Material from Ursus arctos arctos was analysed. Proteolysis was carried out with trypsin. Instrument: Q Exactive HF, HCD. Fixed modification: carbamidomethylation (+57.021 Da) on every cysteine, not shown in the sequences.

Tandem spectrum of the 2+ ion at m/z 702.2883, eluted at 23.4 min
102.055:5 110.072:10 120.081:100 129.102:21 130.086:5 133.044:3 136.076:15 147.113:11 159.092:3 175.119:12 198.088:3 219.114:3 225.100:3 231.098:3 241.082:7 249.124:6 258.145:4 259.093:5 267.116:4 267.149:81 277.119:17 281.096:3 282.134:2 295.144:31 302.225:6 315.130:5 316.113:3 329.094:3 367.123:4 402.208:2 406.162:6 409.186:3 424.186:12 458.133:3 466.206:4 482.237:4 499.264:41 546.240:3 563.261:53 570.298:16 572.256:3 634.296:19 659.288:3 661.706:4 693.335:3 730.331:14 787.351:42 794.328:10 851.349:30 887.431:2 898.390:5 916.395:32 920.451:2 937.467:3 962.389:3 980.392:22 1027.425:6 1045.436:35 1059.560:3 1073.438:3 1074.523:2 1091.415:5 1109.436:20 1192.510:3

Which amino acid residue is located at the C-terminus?
R, that is, arginine.

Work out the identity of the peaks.
E immonium = 102.055 | F immonium = 120.081 | C(cam) immonium = 133.044 | y1 = 175.119 | internal-EE-CO = 231.098 | internal-EE-H2O = 241.082 | internal-FE-CO = 249.124 | internal-EE = 259.093 | a2 = 267.149 | internal-FE = 277.119 | b2 = 295.144 | internal-EEG = 316.113 | y4-CH4SO = 402.208 | internal-FEE = 406.162 | y3 = 409.186 | b3 = 424.186 | y4 = 466.206 | y5-CH4SO = 499.264 | y5-NH3 = 546.240 | y5 = 563.261 | y6-CH4SO = 570.298 | y6 = 634.296 | y7-CH4SO = 730.331 | y8-CH4SO = 787.351 | y7 = 794.328 | y8 = 851.349 | y9-CH4SO = 916.395 | y9-H2O = 962.389 | y9 = 980.392 | y10-CH4SO = 1045.436 | y10-H2O = 1091.415 | y10 = 1109.436 | y11-CH4SO = 1192.510

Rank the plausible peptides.
FFEEGCAPGSM(ox)R [firm]

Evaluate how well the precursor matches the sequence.
Taking 702.2896 as the calculated m/z, the error equals -1.8 ppm.